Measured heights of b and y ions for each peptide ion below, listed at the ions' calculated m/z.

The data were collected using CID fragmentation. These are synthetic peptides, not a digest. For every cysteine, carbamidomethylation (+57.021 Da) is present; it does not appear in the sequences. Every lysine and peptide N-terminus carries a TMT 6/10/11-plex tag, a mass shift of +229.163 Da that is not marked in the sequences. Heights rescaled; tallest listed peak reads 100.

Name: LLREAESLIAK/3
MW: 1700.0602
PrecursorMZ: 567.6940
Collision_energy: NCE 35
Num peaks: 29
280.702 2 y3++
306.723 6 b3++
343.254 4 b1
371.245 9 b4++
376.276 35 y1
406.763 9 b5++
447.313 100 y2
456.338 5 b2
471.285 38 b6++
514.801 48 b7++
545.321 6 y8++
560.397 47 y3
571.343 17 b8++
612.439 2 b3
623.372 2 y9++
627.885 37 b9++
663.403 17 b10++
673.481 17 y4
679.914 12 y10++
741.482 1 b4
760.513 26 y5
889.556 2 y6
941.562 5 b6
960.593 4 y7
1028.594 5 b7
1089.635 2 y8
1141.678 10 b8
1254.762 4 b9
1325.799 2 b10

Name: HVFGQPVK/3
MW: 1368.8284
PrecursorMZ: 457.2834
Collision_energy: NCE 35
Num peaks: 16
238.176 1 y2++
286.702 93 y3++
307.187 9 b3++
335.697 6 b4++
367.229 4 b1
376.276 32 y1
399.727 100 b5++
448.253 6 b6++
466.298 12 b2
475.344 14 y2
497.787 4 b7++
572.397 86 y3
613.366 12 b3
670.387 6 b4
757.477 1 y5
798.446 33 b5

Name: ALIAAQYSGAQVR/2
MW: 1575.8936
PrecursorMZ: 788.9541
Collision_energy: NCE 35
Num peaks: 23
274.187 5 y2
301.207 39 b1
402.246 2 y3
414.291 70 b2
473.283 3 y4
527.375 65 b3
530.305 10 y5
598.413 50 b4
617.337 19 y6
669.450 30 b5
780.400 37 y7
797.508 27 b6
908.458 29 y8
960.572 16 b7
979.496 55 y9
1047.604 11 b8
1050.533 100 y10
1104.625 4 b9
1163.617 53 y11
1175.662 9 b10
1276.701 33 y12
1303.721 15 b11
1402.789 8 b12

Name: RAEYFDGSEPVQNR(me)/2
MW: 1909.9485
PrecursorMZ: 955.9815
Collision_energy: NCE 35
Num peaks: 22
386.271 2 b1
457.308 2 b2
586.351 7 b3
627.357 20 y5
691.333 1 b10++
740.867 1 b11++
749.414 2 b4
804.896 3 b12++
861.918 5 b13++
896.483 3 b5
900.453 97 y8
1011.510 100 b6
1015.480 2 y9
1068.531 1 b7
1155.563 2 b8
1162.549 1 y10
1284.606 15 b9
1325.612 7 y11
1454.655 1 y12
1480.727 1 b11
1525.692 4 y13
1722.828 2 b13

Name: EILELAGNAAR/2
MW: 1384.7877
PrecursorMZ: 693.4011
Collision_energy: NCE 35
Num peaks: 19
246.156 2 y2
317.193 3 y3
359.213 66 b1
431.236 3 y4
472.297 55 b2
488.258 23 y5
559.295 33 y6
585.381 50 b3
672.379 94 y7
714.424 100 b4
801.421 53 y8
827.508 58 b5
898.545 50 b6
914.505 92 y9
955.566 18 b7
1027.589 86 y10
1069.609 19 b8
1140.646 23 b9
1211.683 26 b10